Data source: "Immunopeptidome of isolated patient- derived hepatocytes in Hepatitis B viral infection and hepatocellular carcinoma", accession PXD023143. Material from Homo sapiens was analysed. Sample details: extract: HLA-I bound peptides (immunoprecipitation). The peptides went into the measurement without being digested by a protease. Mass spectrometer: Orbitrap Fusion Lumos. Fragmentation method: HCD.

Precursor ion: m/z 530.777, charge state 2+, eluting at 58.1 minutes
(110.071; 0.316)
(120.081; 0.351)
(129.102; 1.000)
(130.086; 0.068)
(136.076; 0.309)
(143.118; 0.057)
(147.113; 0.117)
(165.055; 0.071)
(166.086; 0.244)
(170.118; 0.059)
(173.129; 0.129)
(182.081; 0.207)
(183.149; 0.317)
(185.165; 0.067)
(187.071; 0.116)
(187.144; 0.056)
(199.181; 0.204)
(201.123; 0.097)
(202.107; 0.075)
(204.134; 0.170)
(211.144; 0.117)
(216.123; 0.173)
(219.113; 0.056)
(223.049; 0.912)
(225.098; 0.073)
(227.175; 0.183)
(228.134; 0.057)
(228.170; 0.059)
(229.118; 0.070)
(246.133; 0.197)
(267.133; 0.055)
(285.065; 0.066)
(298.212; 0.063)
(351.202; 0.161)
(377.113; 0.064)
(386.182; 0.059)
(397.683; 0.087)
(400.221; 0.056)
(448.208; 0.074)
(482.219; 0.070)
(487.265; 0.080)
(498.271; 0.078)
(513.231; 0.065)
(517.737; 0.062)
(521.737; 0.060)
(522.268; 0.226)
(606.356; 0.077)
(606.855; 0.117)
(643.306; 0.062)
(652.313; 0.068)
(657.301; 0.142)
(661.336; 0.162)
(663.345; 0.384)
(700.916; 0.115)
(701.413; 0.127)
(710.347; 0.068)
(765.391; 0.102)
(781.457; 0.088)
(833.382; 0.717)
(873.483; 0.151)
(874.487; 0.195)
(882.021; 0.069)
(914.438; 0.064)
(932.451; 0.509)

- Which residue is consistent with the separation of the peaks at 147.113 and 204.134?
  The step is 57.021; glycine (G) has residue mass 57.021 and matches it.

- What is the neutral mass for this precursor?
  It is 1059.539 Da, since (m/z − 1.00728) × 2 gives that value.

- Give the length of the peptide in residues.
  Peptide length = 9 residues.

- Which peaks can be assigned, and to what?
  120.081 → imm. F
129.102 → y1-H2O
130.086 → y1-NH3
136.076 → imm. Y
147.113 → y1
204.134 → y2
211.144 → b2-NH3
228.170 → b2
351.202 → y3
400.221 → b4
498.271 → y4
522.268 → p-NH3^2+
661.336 → y5
710.347 → b6
833.382 → y7
914.438 → b8
932.451 → y8

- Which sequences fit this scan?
  KVGDYFFGK
Match confidence: 99%
Alternative assignments: none in contention

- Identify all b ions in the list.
  b2, b4, b6 and b8.

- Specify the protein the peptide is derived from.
  Endoplasmic reticulum aminopeptidase 1 (ERAP1, Q9NZ08), residues 395 to 403.

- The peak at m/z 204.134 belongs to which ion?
  Ion y2 is the peak at m/z 204.134: the last 2 residues (GK), charge 1+.